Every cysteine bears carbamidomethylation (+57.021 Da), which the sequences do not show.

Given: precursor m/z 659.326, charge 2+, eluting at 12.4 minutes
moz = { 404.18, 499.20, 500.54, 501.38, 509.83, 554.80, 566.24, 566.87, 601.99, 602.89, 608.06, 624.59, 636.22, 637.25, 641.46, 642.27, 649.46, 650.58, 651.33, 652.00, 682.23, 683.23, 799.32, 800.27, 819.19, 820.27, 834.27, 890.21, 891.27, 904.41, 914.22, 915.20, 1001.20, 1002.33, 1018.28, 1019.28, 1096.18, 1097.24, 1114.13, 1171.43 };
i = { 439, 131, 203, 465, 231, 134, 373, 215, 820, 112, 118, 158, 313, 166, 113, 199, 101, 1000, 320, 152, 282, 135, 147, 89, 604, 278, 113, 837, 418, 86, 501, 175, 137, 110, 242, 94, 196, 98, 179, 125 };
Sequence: DALQAHYDSLGK [0.99]
Modified residues: none; Theoretical neutral mass: 1316.6361 Da; Bonds covered: 10 of 11; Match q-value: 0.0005; Neutral mass: 1316.637 Da; Residues the ladder does not order: L10-G11
Assigned peaks:
404.18,y4
499.20,b5
509.83,y9++
566.24,y10++
601.99,y11++
636.22,b6
637.25,b6 M+1
650.58,precursor-H2O++
682.23,y6
683.23,y6 M+1
799.32,b7
800.27,b7 M+1
819.19,y7
820.27,y7 M+1
890.21,y8
891.27,y8 M+1
914.22,b8
915.20,b8 M+1
1001.20,b9
1002.33,b9 M+1
1018.28,y9
1019.28,y9 M+1
1171.43,b11

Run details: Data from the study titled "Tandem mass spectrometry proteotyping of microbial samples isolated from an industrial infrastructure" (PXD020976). Proteins were cut into peptides with trypsin. Instrument used: LTQ Orbitrap. Fragment m/z values are accurate only to about 0.5.